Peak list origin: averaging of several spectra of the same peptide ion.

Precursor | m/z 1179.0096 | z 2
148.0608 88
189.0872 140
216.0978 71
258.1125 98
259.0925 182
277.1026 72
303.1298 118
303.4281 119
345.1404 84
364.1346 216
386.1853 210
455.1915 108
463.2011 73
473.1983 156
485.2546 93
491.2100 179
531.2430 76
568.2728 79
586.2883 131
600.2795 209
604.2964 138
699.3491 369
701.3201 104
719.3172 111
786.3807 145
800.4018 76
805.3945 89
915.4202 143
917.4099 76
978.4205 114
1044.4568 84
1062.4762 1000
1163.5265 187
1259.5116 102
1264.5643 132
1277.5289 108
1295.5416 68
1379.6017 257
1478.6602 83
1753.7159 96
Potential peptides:
1. STSSQLDC(cam)VDTTPC(cam)KVDVSEE - high
PTMs: carbamidomethylation on C8 and carbamidomethylation on C14; Chemical formula: C93H153N25O42S2; Calculated mass: 2356.0046 Da; Intensity explained: 81%; Backbone bonds with an ion: 14 of 20; Order not shown by the fragments: S1-T2, S3-Q5, P13-C14, K15-D17
Explained peaks:
m/z 148.0608: y1
m/z 189.0872: b2
m/z 216.0978: int. SQ
m/z 259.0925: y2-H2O
m/z 277.1026: y2
m/z 303.1298: int. SSQ
m/z 345.1404: b4-H2O
m/z 364.1346: y3
m/z 386.1853: int. PC(cam)K
m/z 463.2011: y4
m/z 473.1983: b5-H2O
m/z 485.2546: int. PC(cam)KV
m/z 491.2100: b5
m/z 586.2883: b6-H2O
m/z 600.2795: int. PC(cam)KVD
m/z 604.2964: b6
m/z 699.3491: int. PC(cam)KVDV
m/z 719.3172: b7
m/z 805.3945: y7
m/z 978.4205: b9
m/z 1044.4568: y9-H2O
m/z 1062.4762: y9
m/z 1163.5265: y10
m/z 1264.5643: y11
m/z 1277.5289: b12-H2O
m/z 1295.5416: b12
m/z 1379.6017: y12
m/z 1478.6602: y13
m/z 1753.7159: y15

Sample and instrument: The sample comes from Escherichia coli. Note that fragmentation was by HCD.